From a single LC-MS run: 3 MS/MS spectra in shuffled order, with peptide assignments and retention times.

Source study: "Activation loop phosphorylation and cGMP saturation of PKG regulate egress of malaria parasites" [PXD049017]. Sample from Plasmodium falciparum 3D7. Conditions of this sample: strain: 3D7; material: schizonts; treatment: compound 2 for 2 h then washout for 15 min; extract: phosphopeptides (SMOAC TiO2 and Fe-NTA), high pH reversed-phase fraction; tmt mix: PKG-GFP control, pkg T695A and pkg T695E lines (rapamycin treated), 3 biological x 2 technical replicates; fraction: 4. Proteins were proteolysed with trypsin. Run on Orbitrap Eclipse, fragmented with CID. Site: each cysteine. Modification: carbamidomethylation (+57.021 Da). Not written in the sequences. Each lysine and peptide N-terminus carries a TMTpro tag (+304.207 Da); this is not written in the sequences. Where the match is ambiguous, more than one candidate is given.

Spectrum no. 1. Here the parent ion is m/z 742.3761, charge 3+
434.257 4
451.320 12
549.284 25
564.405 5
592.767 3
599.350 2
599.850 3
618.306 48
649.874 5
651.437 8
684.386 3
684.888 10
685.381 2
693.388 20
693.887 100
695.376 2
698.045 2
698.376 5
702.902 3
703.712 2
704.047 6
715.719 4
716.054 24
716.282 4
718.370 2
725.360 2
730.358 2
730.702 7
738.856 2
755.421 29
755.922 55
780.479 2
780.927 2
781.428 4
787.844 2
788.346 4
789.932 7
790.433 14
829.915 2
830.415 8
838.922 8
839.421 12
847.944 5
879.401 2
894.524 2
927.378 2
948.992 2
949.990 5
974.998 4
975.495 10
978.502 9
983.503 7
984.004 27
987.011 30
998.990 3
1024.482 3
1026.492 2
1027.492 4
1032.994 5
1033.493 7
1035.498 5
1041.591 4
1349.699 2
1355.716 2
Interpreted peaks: 451.320 y1+, 564.405 y2+, 651.437 y3+, 780.479 y4+, 894.524 y5+, 1041.591 y6+, 599.350 y7++, 649.874 y8++, 755.421 y10++, 838.922 y11++, 434.257 b1+, 549.284 b2+, 716.282 b3+, 927.378 b5+, 592.767 b7++, 787.844 b10++, 698.376 y9-NH3++, 789.932 y11-H3PO4++, 829.915 y11-H2O++, 830.415 y11-NH3++, 618.306 b3-H3PO4+, 738.856 b10-H3PO4++, 599.850 y7++ M+1, 788.346 b10++ M+1, 839.421 y11++ M+1
Candidate sequences:
* EDS[+79.9663]PNTRFNESIK (confidence 0.99)
Retention time: 59.4 min

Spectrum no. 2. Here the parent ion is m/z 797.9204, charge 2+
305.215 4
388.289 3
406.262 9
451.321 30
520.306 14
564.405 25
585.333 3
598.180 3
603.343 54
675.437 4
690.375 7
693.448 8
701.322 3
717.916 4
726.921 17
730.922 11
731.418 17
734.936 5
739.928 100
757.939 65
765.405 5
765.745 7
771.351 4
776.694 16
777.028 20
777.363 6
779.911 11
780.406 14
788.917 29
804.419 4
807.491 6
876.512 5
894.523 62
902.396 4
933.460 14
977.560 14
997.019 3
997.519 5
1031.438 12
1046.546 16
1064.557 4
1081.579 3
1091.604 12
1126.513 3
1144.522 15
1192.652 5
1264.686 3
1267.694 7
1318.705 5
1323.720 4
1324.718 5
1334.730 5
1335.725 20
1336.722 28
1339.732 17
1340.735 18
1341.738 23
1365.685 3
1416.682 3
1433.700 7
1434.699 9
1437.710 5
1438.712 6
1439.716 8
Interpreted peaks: 451.321 y1+, 564.405 y2+, 693.448 y3+, 807.491 y4+, 894.523 y5+, 406.262 b1+, 520.306 b2+, 701.322 b3+, 902.396 b5+, 1031.438 b6+, 1144.522 b7+, 675.437 y3-H2O+, 876.512 y5-H2O+, 977.560 y6-H3PO4+, 1091.604 y7-H3PO4+, 603.343 b3-H3PO4+, 690.375 b4-H3PO4+, 804.419 b5-H3PO4+, 933.460 b6-H3PO4+, 1046.546 b7-H3PO4+, 1126.513 b7-H2O+, 788.917 precursor-H2O++, 305.215 whole tag
Candidate sequences:
* TNT[+79.9663]SNELK (confidence 0.98)
Retention time: 46.4 min

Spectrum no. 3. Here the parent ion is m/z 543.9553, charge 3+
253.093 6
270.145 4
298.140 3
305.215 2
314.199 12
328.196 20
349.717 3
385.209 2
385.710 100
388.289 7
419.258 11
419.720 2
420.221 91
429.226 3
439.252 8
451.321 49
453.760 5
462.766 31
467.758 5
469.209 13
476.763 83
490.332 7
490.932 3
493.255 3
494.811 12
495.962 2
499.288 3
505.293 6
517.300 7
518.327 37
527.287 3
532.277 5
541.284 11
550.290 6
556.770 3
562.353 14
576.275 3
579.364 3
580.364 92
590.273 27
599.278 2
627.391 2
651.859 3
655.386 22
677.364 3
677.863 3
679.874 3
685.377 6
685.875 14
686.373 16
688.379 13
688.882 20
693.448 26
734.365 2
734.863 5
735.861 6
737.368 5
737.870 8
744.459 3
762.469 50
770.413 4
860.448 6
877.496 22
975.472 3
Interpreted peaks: 451.321 y1+, 580.364 y2+, 693.448 y3+, 860.448 y4+, 975.472 y5+, 556.770 y6++, 419.258 b1+, 518.327 b2+, 655.386 b3+, 328.196 b3++, 770.413 b4+, 385.710 b4++, 469.209 b5++, 590.273 b7++, 562.353 y2-H2O+, 762.469 y4-H3PO4+, 877.496 y5-H3PO4+, 439.252 y5-H3PO4++, 420.221 b5-H3PO4++, 476.763 b6-H3PO4++, 541.284 b7-H3PO4++, 490.332 a2+, 627.391 a3+, 253.093 int(HD), 305.215 whole tag
Candidate sequences:
* NVHDS[+79.9663]IEK (confidence 0.99)
Retention time: 39.8 min